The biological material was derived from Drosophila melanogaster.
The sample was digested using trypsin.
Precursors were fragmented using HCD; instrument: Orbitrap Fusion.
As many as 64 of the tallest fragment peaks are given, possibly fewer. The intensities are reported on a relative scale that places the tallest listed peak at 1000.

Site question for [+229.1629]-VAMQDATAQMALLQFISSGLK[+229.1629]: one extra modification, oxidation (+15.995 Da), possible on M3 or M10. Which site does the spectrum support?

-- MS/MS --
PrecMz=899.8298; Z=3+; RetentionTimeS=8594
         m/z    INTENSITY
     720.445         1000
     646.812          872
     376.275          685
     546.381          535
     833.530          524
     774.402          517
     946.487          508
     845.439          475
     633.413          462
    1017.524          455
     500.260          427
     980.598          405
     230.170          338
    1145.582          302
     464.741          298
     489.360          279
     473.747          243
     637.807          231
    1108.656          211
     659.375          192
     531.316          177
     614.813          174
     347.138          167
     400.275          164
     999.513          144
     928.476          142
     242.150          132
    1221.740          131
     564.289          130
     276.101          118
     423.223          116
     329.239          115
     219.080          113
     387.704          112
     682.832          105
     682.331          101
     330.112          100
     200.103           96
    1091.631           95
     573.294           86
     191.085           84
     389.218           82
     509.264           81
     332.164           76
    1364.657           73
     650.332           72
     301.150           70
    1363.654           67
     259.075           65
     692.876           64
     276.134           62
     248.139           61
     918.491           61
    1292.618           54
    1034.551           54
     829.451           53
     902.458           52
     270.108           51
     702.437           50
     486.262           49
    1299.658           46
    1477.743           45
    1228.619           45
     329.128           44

b5+ at 774.402, b6+ at 845.439 and b7+ at 946.487: consistent with M10, not with M3. It sits on M10: [+229.1629]-VAMQDATAQM[+15.9949]ALLQFISSGLK[+229.1629].

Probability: 99%
Peaks accounted for: {"720.445": "y5+", "376.275": "y1+", "546.381": "y3+", "833.530": "y6+", "774.402": "b5+", "946.487": "b7+", "845.439": "b6+", "633.413": "y4+", "1017.524": "b8+", "980.598": "y7+", "230.170": "cleaved tag", "1145.582": "b9+", "489.360": "y2+", "1108.656": "y8+", "659.375": "b4+", "531.316": "b3+", "347.138": "internal AQM[+15.9949]", "400.275": "b2+", "999.513": "b8-H2O+", "928.476": "b7-H2O+", "242.150": "internal LQ", "1221.740": "y9+", "276.101": "internal QM[+15.9949]", "329.239": "b1+", "219.080": "internal M[+15.9949]A", "200.103": "internal AQ", "1091.631": "y8-NH3+", "191.085": "internal M[+15.9949]A-CO", "389.218": "internal LQF", "332.164": "internal M[+15.9949]AL", "1364.657": "b11+ isotope", "301.150": "internal TAQ", "1363.654": "b11+", "276.134": "internal QF", "248.139": "internal QF-CO", "918.491": "a7+", "1292.618": "b10+", "702.437": "y5-H2O+", "1299.658": "b11-CH4SO+", "1228.619": "b10-CH4SO+"}